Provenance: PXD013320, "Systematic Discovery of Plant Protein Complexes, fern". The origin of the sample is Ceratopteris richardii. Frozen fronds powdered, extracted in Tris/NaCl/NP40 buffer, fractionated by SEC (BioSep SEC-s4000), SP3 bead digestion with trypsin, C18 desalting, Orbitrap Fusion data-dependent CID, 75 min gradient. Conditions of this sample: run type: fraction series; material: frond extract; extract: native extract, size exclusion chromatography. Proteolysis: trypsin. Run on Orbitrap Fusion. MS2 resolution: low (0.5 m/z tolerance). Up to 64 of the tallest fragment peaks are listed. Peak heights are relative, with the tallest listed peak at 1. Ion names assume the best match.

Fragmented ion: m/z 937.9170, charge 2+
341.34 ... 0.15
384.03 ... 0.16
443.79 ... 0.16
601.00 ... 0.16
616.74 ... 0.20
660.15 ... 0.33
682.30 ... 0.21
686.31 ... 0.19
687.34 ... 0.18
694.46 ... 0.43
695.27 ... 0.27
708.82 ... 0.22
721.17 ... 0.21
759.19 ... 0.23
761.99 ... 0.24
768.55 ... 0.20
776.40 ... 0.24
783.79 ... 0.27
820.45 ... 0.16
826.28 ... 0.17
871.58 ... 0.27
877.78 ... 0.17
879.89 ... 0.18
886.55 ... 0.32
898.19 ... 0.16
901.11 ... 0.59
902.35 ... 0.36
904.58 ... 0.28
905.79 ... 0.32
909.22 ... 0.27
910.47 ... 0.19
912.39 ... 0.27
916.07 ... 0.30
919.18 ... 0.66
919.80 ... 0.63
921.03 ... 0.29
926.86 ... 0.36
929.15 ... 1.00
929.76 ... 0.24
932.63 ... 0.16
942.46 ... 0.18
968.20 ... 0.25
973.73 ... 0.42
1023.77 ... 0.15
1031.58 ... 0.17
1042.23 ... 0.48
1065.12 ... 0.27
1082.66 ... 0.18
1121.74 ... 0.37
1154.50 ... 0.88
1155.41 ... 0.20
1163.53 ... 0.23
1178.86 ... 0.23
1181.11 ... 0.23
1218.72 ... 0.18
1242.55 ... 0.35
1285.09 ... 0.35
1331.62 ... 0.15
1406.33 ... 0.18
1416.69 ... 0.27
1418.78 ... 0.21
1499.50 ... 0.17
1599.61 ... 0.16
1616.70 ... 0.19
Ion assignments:
y6	694.46
y10	1154.50
y14	1599.61
b6	721.17
b10-H2O	1163.53
b13-NH3	1499.50
parent-H2O++	929.15
y10 13C	1155.41
Peptide call: QFDNESPYSIMFGPDK
P(correct): 90%
Lower-ranked matches: none
Modified residues: none; Error: +0.1 ppm; Matched intensity: 18%; Cleavages seen: 3 of 15; Protein's organism: Ceratopteris richardii; Measured neutral mass: 1873.819 Da